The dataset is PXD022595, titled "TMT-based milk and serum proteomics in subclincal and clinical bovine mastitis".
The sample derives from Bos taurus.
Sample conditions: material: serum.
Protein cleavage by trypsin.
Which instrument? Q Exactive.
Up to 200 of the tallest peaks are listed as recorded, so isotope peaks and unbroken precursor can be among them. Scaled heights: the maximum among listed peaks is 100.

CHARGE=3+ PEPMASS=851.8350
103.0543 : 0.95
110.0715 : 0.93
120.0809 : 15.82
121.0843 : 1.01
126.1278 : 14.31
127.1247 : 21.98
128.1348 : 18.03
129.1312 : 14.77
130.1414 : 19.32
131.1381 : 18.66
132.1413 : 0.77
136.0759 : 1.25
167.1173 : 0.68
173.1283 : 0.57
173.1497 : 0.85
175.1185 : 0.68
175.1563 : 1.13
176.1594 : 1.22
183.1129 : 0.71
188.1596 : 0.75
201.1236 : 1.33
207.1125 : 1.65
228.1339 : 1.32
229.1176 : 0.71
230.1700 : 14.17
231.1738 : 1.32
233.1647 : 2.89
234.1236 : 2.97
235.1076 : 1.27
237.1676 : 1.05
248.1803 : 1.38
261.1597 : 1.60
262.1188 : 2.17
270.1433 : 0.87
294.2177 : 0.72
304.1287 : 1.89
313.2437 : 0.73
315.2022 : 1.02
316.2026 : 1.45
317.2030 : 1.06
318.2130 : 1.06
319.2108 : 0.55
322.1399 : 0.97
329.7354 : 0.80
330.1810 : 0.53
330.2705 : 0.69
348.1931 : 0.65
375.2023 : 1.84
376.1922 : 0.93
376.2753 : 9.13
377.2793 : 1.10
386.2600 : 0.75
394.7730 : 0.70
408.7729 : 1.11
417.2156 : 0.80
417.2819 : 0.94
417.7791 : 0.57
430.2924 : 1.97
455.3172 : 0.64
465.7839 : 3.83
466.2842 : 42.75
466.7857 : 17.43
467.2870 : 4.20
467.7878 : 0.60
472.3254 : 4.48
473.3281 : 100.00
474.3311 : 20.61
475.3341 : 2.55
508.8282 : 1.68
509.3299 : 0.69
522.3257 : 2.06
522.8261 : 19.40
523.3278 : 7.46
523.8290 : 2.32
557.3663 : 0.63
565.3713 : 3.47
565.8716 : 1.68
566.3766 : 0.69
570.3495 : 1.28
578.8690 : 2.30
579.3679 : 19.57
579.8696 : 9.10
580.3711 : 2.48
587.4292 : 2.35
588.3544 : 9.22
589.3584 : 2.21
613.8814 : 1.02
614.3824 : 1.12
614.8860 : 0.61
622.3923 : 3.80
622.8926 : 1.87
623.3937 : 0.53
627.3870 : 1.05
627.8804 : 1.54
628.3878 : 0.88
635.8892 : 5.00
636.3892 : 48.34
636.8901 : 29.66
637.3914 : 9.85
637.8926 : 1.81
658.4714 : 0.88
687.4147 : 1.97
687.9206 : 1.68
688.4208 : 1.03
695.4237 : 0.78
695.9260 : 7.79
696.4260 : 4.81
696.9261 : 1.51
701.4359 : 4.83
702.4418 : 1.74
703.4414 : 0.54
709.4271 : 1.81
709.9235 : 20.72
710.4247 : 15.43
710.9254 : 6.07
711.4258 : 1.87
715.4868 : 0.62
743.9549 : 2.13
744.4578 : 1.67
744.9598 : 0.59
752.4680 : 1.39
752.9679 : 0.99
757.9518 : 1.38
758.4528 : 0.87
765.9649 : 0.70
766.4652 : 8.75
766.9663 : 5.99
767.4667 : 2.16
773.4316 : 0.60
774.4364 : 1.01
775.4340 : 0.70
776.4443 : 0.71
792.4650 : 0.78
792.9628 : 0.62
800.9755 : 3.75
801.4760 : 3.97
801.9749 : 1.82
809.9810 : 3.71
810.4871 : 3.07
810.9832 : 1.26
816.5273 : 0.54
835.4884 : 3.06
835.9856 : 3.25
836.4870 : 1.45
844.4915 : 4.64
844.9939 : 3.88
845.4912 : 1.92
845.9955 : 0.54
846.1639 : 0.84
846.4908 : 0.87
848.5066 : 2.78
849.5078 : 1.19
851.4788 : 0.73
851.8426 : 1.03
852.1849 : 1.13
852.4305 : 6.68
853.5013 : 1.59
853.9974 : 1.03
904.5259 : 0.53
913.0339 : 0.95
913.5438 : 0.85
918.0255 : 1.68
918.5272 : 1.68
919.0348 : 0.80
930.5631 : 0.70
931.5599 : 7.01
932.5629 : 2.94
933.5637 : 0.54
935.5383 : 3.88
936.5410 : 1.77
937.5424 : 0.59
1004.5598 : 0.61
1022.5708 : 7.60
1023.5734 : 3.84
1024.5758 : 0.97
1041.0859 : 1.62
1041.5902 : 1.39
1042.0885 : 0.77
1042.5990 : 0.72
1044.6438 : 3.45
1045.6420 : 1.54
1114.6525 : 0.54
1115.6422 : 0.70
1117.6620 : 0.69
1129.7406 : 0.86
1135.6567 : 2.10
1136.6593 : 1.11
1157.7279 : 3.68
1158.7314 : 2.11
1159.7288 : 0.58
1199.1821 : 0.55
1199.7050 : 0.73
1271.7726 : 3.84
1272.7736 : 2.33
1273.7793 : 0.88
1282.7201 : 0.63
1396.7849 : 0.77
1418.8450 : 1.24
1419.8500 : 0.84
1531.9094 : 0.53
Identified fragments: 120.0809 imm. F; 121.0843 imm. F iso1; 126.1278 reporter; 127.1247 reporter; 128.1348 reporter; 129.1312 reporter; 130.1414 reporter; 131.1381 reporter; 132.1413 reporter iso1; 173.1283 internal LS-CO; 183.1129 internal LS-H2O; 201.1236 internal LS; 207.1125 internal SF-CO; 228.1339 internal LN; 229.1176 internal DL; 230.1700 whole tag; 231.1738 whole tag iso1; 233.1647 internal FL-CO; 234.1236 internal NF-CO; 235.1076 internal SF; 237.1676 y2 2+; 261.1597 internal FL; 262.1188 internal NF; 294.2177 b1 2+; 304.1287 internal SSF-H2O; 322.1399 internal SSF; 329.7354 b2 2+; 330.1810 internal FLS-H2O; 348.1931 internal FLS; 375.2023 internal LNF; 376.2753 y1; 377.2793 y1 iso1; 408.7729 b4 2+; 455.3172 y2-H2O; 466.2842 b5 2+; 466.7857 b5 2+ iso1; 467.2870 b5 2+ iso2; 467.7878 b5 2+ iso3; 473.3281 y2; 474.3311 y2 iso1; 475.3341 y2 iso2; 522.8261 b6 2+; 523.3278 b6 2+ iso1; 523.8290 b6 2+ iso2; 570.3495 y3-H2O; 579.3679 b7 2+; 579.8696 b7 2+ iso1; 580.3711 b7 2+ iso2; 587.4292 b1; 588.3544 y3; 589.3584 y3 iso1; 627.3870 b8-H2O 2+; 627.8804 b8-NH3 2+; 628.3878 b8-NH3 2+ iso1; 636.3892 b8 2+; 636.8901 b8 2+ iso1; 637.3914 b8 2+ iso2; 637.8926 b8 2+ iso3; 701.4359 y4; 702.4418 y4 iso1; 703.4414 y4 iso2; 709.9235 b9 2+; 710.4247 b9 2+ iso1; 710.9254 b9 2+ iso2; 711.4258 b9 2+ iso3; 715.4868 b3; 757.9518 b10-NH3 2+; 758.4528 b10-NH3 2+ iso1; 766.4652 b10 2+; 766.9663 b10 2+ iso1; 767.4667 b10 2+ iso2; 800.9755 b11-H2O 2+; 801.4760 b11-H2O 2+ iso1; 801.9749 b11-H2O 2+ iso2; 809.9810 b11 2+; 810.4871 b11 2+ iso1; 810.9832 b11 2+ iso2; 816.5273 b4; 844.4915 b12-H2O 2+; 844.9939 b12-H2O 2+ iso1; 845.4912 b12-H2O 2+ iso2; 845.9955 b12-H2O 2+ iso3; 846.1639 precursor-NH3 3+; 846.4908 precursor-NH3 3+ iso1; 848.5066 y5; 849.5078 y5 iso1; 853.5013 b12 2+; 853.9974 b12 2+ iso1; 918.0255 b13-H2O 2+; 918.5272 b13-H2O 2+ iso1; 919.0348 b13-H2O 2+ iso2; 931.5599 b5; 932.5629 b5 iso1; 933.5637 b5 iso2; 935.5383 y6; 936.5410 y6 iso1; 937.5424 y6 iso2; 1004.5598 y7-H2O; 1022.5708 y7; 1023.5734 y7 iso1; 1024.5758 y7 iso2; 1041.0859 b15 2+; 1041.5902 b15 2+ iso1; 1042.0885 b15 2+ iso2; 1042.5990 b15 2+ iso3; 1044.6438 b6; 1045.6420 b6 iso1; 1129.7406 a7; 1135.6567 y8; 1136.6593 y8 iso1; 1157.7279 b7; 1158.7314 b7 iso1; 1159.7288 b7 iso2; 1271.7726 b8; 1272.7736 b8 iso1; 1273.7793 b8 iso2; 1282.7201 y9; 1418.8450 b9; 1419.8500 b9 iso1; 1531.9094 b10
Peptide call: (+229.16)-K(+229.16)AGTDLLNFLSSFIDPK(+229.16)
Posterior probability: 0.99
PTMs: a TMT 6/10/11-plex tag on the N-terminus, a TMT 6/10/11-plex tag on K1 and a TMT 6/10/11-plex tag on K17; Share of listed intensity explained: 86%; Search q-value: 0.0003; Protein match: Apolipoprotein A-II (APOA2, P81644); Precursor neutral mass: 2552.483 Da